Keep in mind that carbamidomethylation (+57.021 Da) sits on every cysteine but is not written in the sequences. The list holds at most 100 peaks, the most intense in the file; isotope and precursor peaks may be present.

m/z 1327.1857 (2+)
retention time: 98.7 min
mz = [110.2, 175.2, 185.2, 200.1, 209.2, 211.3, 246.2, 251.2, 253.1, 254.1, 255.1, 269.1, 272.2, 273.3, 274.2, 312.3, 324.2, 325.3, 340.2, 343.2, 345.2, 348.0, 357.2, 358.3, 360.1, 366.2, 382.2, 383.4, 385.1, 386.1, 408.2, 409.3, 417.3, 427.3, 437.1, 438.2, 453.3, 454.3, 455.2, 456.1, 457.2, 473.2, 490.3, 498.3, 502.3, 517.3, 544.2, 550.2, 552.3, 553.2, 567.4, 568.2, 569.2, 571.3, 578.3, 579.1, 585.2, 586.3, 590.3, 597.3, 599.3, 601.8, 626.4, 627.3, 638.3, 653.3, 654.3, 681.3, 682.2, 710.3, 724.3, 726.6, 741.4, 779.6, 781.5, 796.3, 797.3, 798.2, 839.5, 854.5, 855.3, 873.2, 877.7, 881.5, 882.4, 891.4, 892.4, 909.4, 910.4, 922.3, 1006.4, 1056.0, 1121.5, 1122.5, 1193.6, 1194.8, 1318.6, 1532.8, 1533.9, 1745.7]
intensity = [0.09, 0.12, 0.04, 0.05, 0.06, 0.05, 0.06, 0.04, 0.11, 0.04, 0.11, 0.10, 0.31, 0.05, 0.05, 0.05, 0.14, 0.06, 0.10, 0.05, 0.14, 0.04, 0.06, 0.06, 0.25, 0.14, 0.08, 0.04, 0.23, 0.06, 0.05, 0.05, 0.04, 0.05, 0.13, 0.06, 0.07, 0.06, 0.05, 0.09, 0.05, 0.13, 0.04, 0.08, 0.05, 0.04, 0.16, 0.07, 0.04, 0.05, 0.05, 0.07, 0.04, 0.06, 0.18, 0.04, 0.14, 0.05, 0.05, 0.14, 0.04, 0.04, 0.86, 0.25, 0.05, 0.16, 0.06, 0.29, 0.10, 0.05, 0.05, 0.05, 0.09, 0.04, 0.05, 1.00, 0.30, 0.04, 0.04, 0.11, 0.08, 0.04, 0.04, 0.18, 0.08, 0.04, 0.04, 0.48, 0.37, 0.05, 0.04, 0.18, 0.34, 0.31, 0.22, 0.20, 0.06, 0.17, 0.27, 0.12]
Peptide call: AQCLAHDLPDPLEPLEIDGALLPR, very strong, 99%
Formula: C117H189N31O37S; Calculated monoisotopic mass: 2652.3581 Da; Mass error: -0.5 ppm; Bond coverage: 17 of 23; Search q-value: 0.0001
Ion assignments: y1 +R 175.2, y2 +P 272.2, y3 +L 385.1, y4 +L 498.3, y6 +GA 626.4, y7 +D 741.4, y8 +I 854.5, y11 +PLE 1193.6, y14 +PLE 1532.8, b2 +AQ 200.1, b3 +C 360.1, b4 +L 473.2, b5 +A 544.2, b6 +H 681.3, b7 +D 796.3, b8 +L 909.4, b9 +P 1006.4, b10 +D 1121.5, y2-NH3 255.1, y5-NH3 552.3, b3-NH3 343.2, b4-NH3 456.1, b8-H2O 891.4, a6 653.3, a8 881.5, Imm-H 110.2, y3 M+1 386.1, y6 M+1 627.3, b6 M+1 682.2, b7 M+1 797.3, y11 M+1 1194.8

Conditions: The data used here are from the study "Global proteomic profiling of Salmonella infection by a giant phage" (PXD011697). organism=Salmonella phage SPN3US. Sample details: material: cells; medium: M9CA medium with glucose. Peptides were generated by digestion with trypsin. Spectra from Orbitrap Fusion Lumos. Fragment m/z values are accurate only to about 0.5.